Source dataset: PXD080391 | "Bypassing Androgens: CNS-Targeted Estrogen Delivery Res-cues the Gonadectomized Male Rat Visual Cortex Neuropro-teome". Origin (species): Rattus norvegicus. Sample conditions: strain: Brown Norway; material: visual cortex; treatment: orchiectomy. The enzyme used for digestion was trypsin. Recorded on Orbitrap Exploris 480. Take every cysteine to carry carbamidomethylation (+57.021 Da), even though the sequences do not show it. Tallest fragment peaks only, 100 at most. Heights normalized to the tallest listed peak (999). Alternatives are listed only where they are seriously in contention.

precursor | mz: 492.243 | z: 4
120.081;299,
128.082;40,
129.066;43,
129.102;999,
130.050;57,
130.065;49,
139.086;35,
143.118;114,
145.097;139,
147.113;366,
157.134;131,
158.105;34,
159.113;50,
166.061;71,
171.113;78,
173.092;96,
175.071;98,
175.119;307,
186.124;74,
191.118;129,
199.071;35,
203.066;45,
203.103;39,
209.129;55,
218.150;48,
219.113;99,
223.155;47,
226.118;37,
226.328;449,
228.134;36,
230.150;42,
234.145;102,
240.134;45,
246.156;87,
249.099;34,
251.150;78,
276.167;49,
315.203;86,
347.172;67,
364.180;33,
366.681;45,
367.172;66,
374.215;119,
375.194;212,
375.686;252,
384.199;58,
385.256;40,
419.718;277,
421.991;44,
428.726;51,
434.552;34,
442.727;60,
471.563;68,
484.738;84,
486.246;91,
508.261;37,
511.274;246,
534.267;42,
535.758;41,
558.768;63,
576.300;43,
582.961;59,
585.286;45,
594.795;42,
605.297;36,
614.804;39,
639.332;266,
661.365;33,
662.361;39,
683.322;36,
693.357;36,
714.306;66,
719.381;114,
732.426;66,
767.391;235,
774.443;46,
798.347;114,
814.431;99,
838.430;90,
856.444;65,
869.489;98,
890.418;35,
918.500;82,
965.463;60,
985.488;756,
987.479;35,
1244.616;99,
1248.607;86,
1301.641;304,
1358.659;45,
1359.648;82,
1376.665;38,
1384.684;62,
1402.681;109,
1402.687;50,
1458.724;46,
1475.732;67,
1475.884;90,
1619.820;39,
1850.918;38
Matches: {"DSGSPHKRPGQQDSSSPAK": 0.90}
Modifications: none | Formula: C79H128N28O31 | Calculated monoisotopic mass: 1964.9300 Da | Intensity explained: 18% | Bonds covered: 9 of 18 | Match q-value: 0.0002 | Order taken from the database: G3-S4, K7-D13
Assignments:
* 129.102 = y(1)-H2O
* 147.113 = y(1)
* 158.105 = y(3)++
* 175.071 = a(2)
* 203.066 = b(2)
* 218.150 = y(2)
* 315.203 = y(3)
* 508.261 = y(14)+++
* 576.300 = y(6)
* 693.357 = y(13)++
* 1619.820 = y(15)
* 1850.918 = y(18)
Likely co-fragmented peptide: ATGKEMHGKNWSK/3 at m/z 491.91, with b(2) 173.092, y(2) 234.145, y(4) 534.267, y(5) 662.361, y(6) 719.381, y(7) 856.444, y(8) 987.479, y(10) 1244.616, y(11) 1301.641, y(12) 1402.687